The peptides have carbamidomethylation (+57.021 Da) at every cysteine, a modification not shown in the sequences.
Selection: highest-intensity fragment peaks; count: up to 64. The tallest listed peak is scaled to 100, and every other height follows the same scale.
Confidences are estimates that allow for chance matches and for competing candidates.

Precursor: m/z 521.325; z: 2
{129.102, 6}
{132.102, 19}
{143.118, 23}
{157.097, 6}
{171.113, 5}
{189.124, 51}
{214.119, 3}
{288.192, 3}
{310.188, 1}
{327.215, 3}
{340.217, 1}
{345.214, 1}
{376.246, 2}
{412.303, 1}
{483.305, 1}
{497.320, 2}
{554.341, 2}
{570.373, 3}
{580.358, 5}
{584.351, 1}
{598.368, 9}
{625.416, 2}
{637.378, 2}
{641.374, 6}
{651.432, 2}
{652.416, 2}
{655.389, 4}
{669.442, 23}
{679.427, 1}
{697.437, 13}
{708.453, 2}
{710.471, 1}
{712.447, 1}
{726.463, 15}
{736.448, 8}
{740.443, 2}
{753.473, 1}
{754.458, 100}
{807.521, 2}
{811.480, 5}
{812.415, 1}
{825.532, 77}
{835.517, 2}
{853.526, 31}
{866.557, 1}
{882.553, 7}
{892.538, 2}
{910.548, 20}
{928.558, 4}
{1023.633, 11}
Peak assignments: y1 (132.102); y2 (189.124); y3 (288.192); y4 (345.214); y10 (928.558); b2 (171.113); b3 (327.215); b5 (497.320); b6 (598.368); b7 (697.437); b8 (754.458); b9 (853.526); b10 (910.548); b3-NH3 (310.188); b6-H2O (580.358); b7-H2O (679.427); b7-H2O++ (340.217); b8-H2O (736.448); b9-H2O (835.517); b10-H2O (892.538); a2 (143.118); a6 (570.373); a7 (669.442); a8 (726.463); a9 (825.532); a10 (882.553); internal-VG-CO (129.102); internal-VG (157.097); internal-GVG (214.119)
Peptide: LGRLGTVGVGL, 99%
PTMs: none
Elemental formula: C46H84N14O13
Explained intensity: 89%
Backbone bonds with an ion: 9 of 10
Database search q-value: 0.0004
From protein: Mitochondrial prohibitin complex protein 1 (phb-1, Q9BKU4)
Location: 9-19
Taxon: Caenorhabditis elegans
Order not fixed by the main ion series: L4-G5

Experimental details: Sample species: Caenorhabditis elegans. Experimental condition: strain: syp-4::ha(ie29); gfp::cosa-1(meIs8); genotype: HA-tagged SYP-4, GFP-tagged COSA-1; material: meiotic nuclei from germline; time: young adult (48 hours after L1); medium: peptone-enriched nematode growth medium with E. coli OP50; treatment: bait: anti-HA antibody (SYP-4::HA); extract: anti-HA immunoprecipitation, in-gel digestion. Protease: chymotrypsin.